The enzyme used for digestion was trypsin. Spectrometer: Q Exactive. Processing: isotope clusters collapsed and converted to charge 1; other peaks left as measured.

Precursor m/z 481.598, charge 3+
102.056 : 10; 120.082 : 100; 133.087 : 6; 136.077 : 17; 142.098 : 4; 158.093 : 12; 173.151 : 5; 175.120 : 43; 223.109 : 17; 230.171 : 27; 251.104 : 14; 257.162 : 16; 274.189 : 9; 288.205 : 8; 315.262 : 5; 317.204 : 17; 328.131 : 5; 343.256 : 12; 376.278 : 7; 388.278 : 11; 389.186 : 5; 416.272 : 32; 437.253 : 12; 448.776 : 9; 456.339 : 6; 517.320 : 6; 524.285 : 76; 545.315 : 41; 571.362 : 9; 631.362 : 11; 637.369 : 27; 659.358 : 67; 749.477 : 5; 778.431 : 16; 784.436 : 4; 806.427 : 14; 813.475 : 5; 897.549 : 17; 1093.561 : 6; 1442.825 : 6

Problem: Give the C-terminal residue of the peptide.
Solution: Arginine, R.

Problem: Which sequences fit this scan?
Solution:
- [TMT6plex]-SVENFLSYVR | almost certain

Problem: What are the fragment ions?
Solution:
- 102.056: immonium E
- 120.082: immonium F
- 136.077: immonium Y
- 158.093: y1-NH3
- 175.120: y1
- 223.109: int(SY-CO)
- 230.171: tag ion
- 251.104: int(SY)
- 257.162: y2-NH3
- 274.189: y2
- 317.204: b1
- 388.278: a2
- 416.272: b2
- 437.253: y3
- 517.320: a3
- 524.285: y4
- 545.315: b3
- 631.362: a4
- 637.369: y5
- 659.358: b4
- 778.431: a5
- 784.436: y6
- 806.427: b5

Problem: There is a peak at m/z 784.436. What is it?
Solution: That's y6 at m/z 784.436, in other words the last 6 residues (FLSYVR), charge 1+.